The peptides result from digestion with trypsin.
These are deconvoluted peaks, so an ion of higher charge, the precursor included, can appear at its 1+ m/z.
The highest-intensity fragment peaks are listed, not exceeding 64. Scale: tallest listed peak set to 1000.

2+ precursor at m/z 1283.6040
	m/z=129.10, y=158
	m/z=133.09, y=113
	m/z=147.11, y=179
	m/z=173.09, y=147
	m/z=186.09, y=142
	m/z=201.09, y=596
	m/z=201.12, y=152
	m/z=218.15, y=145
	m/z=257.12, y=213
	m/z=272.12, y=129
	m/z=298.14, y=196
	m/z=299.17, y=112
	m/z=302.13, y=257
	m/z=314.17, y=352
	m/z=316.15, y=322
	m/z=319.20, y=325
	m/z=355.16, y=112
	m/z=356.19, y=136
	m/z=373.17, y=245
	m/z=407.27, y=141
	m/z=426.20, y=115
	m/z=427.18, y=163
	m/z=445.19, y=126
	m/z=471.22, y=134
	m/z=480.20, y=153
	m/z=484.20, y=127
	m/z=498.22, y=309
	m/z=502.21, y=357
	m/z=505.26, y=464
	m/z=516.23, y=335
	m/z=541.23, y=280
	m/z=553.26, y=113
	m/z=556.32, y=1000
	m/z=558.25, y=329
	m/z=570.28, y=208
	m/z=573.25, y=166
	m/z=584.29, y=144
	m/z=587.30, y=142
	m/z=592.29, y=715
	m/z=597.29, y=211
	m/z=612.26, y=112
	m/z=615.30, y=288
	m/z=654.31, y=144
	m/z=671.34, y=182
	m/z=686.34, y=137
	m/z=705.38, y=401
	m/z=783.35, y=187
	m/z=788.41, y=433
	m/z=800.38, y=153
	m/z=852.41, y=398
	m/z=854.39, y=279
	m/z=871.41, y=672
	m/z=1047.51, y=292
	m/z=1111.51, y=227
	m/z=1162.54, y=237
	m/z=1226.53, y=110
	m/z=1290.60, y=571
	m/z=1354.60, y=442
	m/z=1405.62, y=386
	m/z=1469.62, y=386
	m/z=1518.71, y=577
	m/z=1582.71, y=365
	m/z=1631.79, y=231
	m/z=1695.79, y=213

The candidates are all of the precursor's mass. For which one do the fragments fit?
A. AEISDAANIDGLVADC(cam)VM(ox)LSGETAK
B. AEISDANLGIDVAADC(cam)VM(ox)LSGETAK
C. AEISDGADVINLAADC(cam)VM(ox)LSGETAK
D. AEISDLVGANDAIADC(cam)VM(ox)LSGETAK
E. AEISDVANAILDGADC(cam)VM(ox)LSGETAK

Option: E; peptide: AEISDVANAILDGADC(cam)VM(ox)LSGETAK.

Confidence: firm
Fragment matches: 147.11 -> y1; 218.15 -> y2; 319.20 -> y3; 505.26 -> y5; 592.29 -> y6; 705.38 -> y7; 852.41 -> y8; 1111.51 -> y10; 1226.53 -> y11; 1354.60 -> y13; 1469.62 -> y14; 1582.71 -> y15; 1695.79 -> y16; 201.09 -> b2; 314.17 -> b3; 516.23 -> b5; 615.30 -> b6; 686.34 -> b7; 800.38 -> b8; 871.41 -> b9; 129.10 -> y1-H2O; 201.12 -> y2-NH3; 788.41 -> y8-CH4SO; 1047.51 -> y10-CH4SO; 1162.54 -> y11-CH4SO; 1290.60 -> y13-CH4SO; 1405.62 -> y14-CH4SO; 1518.71 -> y15-CH4SO; 1631.79 -> y16-CH4SO; 498.22 -> b5-H2O; 597.29 -> b6-H2O; 783.35 -> b8-NH3; 854.39 -> b9-NH3; 173.09 -> a2; 587.30 -> a6; 186.09 -> int(AN); 257.12 -> int(ANA); 298.14 -> int(ISD-H2O); 299.17 -> int(NAI); 302.13 -> int(SDV); 316.15 -> int(ISD); 356.19 -> int(VANA); 373.17 -> int(SDVA); 445.19 -> int(EISD)